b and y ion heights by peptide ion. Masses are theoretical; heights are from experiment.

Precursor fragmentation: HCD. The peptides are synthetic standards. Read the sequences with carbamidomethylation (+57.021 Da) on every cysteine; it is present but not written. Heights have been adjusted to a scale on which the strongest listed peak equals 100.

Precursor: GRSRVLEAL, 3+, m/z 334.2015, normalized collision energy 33
mz 132.102 | i 37.3 | ann y1
mz 203.139 | i 2.2 | ann y2
mz 214.130 | i 3.7 | ann b2
mz 229.135 | i 27.4 | ann b4^2
mz 278.669 | i 13.0 | ann b5^2
mz 335.211 | i 27.2 | ann b6^2
mz 399.733 | i 100.0 | ann b7^2
mz 435.251 | i 6.9 | ann b8^2
mz 556.331 | i 1.4 | ann b5
mz 669.415 | i 3.4 | ann b6
mz 798.458 | i 8.1 | ann b7

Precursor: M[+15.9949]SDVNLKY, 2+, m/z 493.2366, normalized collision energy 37
mz 182.081 | i 100.0 | ann y1
mz 235.075 | i 14.0 | ann b2
mz 310.176 | i 56.0 | ann y2
mz 350.102 | i 10.7 | ann b3
mz 423.260 | i 9.0 | ann y3
mz 449.170 | i 4.8 | ann b4
mz 537.303 | i 12.2 | ann y4
mz 636.372 | i 4.0 | ann y5
mz 838.430 | i 6.5 | ann y7

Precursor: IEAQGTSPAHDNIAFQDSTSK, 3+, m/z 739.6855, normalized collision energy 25
mz 147.113 | i 4.5 | ann y1
mz 243.134 | i 64.1 | ann b2
mz 314.171 | i 17.0 | ann b3
mz 422.225 | i 4.6 | ann y4
mz 442.230 | i 7.0 | ann b4
mz 537.251 | i 5.1 | ann y5
mz 600.299 | i 4.5 | ann b6
mz 611.278 | i 6.6 | ann b12^2
mz 665.310 | i 4.5 | ann y6
mz 765.863 | i 17.8 | ann y14^2
mz 809.379 | i 13.5 | ann y15^2
mz 812.378 | i 11.4 | ann y7
mz 859.903 | i 12.8 | ann y16^2
mz 883.416 | i 15.7 | ann y8
mz 888.413 | i 87.7 | ann y17^2
mz 952.443 | i 16.4 | ann y18^2
mz 987.961 | i 100.0 | ann y19^2
mz 1052.483 | i 17.8 | ann y20^2

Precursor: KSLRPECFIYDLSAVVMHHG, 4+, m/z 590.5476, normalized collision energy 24
mz 213.098 | i 8.6 | ann y2
mz 290.637 | i 15.0 | ann y5^2
mz 340.171 | i 18.3 | ann y6^2
mz 340.176 | i 18.3 | ann b8^3
mz 350.157 | i 14.6 | ann y3
mz 375.689 | i 19.6 | ann y7^2
mz 419.205 | i 17.4 | ann y8^2
mz 475.747 | i 11.5 | ann y9^2
mz 481.198 | i 43.8 | ann y4
mz 537.273 | i 21.0 | ann b13^3
mz 566.303 | i 31.2 | ann b9^2
mz 580.266 | i 75.4 | ann y5
mz 647.834 | i 14.4 | ann b10^2
mz 679.334 | i 32.0 | ann y6
mz 705.348 | i 100.0 | ann b11^2
mz 744.363 | i 25.4 | ann y19^3
mz 750.372 | i 19.4 | ann y7
mz 761.890 | i 43.1 | ann b12^2
mz 805.406 | i 29.9 | ann b13^2
mz 837.404 | i 13.8 | ann y8
mz 840.924 | i 43.2 | ann b14^2
mz 890.459 | i 25.4 | ann b15^2

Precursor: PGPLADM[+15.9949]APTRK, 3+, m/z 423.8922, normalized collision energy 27
mz 147.113 | i 9.9 | ann y1
mz 155.081 | i 21.6 | ann b2
mz 251.161 | i 13.2 | ann y4^2
mz 252.134 | i 3.4 | ann b3
mz 286.679 | i 3.4 | ann y5^2
mz 360.197 | i 10.0 | ann y6^2
mz 365.218 | i 10.6 | ann b4
mz 404.262 | i 3.2 | ann y3
mz 417.711 | i 2.6 | ann y7^2
mz 436.255 | i 6.7 | ann b5
mz 453.229 | i 13.7 | ann y8^2
mz 501.314 | i 54.0 | ann y4
mz 509.771 | i 7.6 | ann y9^2
mz 551.282 | i 70.0 | ann b6
mz 558.298 | i 42.2 | ann y10^2
mz 562.282 | i 3.9 | ann b11^2
mz 572.352 | i 12.3 | ann y5
mz 586.808 | i 100.0 | ann y11^2
mz 698.318 | i 6.4 | ann b7
mz 719.387 | i 4.1 | ann y6
mz 834.414 | i 4.6 | ann y7
mz 905.451 | i 7.5 | ann y8

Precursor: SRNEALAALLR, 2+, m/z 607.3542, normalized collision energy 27
mz 175.119 | i 100.0 | ann y1
mz 244.140 | i 24.5 | ann b2
mz 288.203 | i 9.0 | ann y2
mz 358.183 | i 9.0 | ann b3
mz 371.696 | i 7.2 | ann b7^2
mz 401.287 | i 9.0 | ann y3
mz 407.214 | i 20.7 | ann b8^2
mz 463.756 | i 17.1 | ann b9^2
mz 472.324 | i 18.1 | ann y4
mz 487.226 | i 44.1 | ann b4
mz 520.298 | i 6.3 | ann b10^2
mz 543.361 | i 30.1 | ann y5
mz 558.263 | i 4.6 | ann b5
mz 563.838 | i 9.6 | ann y10^2
mz 656.445 | i 31.7 | ann y6
mz 671.347 | i 7.9 | ann b6
mz 727.482 | i 66.7 | ann y7
mz 742.384 | i 13.0 | ann b7
mz 813.421 | i 34.4 | ann b8
mz 856.525 | i 17.1 | ann y8
mz 926.505 | i 45.2 | ann b9
mz 970.568 | i 55.9 | ann y9
mz 1039.589 | i 53.9 | ann b10

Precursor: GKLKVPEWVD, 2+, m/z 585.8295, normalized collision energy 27
mz 134.045 | i 4.4 | ann y1
mz 186.124 | i 26.0 | ann b2
mz 233.113 | i 44.8 | ann y2
mz 299.208 | i 7.5 | ann b3
mz 312.216 | i 0.2 | ann b6^2
mz 376.737 | i 1.9 | ann b7^2
mz 419.193 | i 8.3 | ann y3
mz 427.303 | i 9.3 | ann b4
mz 469.777 | i 80.5 | ann b8^2
mz 493.271 | i 0.7 | ann y8^2
mz 519.311 | i 100.0 | ann b9^2
mz 526.371 | i 43.1 | ann b5
mz 548.235 | i 0.8 | ann y4
mz 557.319 | i 1.2 | ann y9^2
mz 623.424 | i 1.5 | ann b6
mz 645.288 | i 28.8 | ann y5
mz 744.356 | i 5.9 | ann y6
mz 752.466 | i 13.9 | ann b7
mz 872.451 | i 7.1 | ann y7
mz 938.546 | i 48.4 | ann b8
mz 985.535 | i 13.6 | ann y8
mz 1037.614 | i 1.7 | ann b9

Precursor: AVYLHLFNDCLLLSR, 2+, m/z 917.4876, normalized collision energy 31
mz 171.113 | i 10.2 | ann b2
mz 175.119 | i 10.0 | ann y1
mz 262.151 | i 11.4 | ann y2
mz 334.176 | i 66.0 | ann b3
mz 375.235 | i 11.9 | ann y3
mz 447.260 | i 9.9 | ann b4
mz 488.319 | i 10.0 | ann y4
mz 584.319 | i 42.4 | ann b5
mz 601.403 | i 1.8 | ann y5
mz 694.361 | i 47.7 | ann y11^2
mz 697.403 | i 27.3 | ann b6
mz 750.903 | i 10.4 | ann y12^2
mz 761.434 | i 31.3 | ann y6
mz 832.435 | i 13.4 | ann y13^2
mz 844.472 | i 7.5 | ann b7
mz 876.461 | i 10.8 | ann y7
mz 881.969 | i 1.1 | ann y14^2
mz 958.515 | i 2.0 | ann b8
mz 990.504 | i 33.6 | ann y8
mz 1073.542 | i 4.4 | ann b9
mz 1137.572 | i 100.0 | ann y9
mz 1250.656 | i 83.3 | ann y10
mz 1387.715 | i 40.5 | ann y11
mz 1500.799 | i 4.3 | ann y12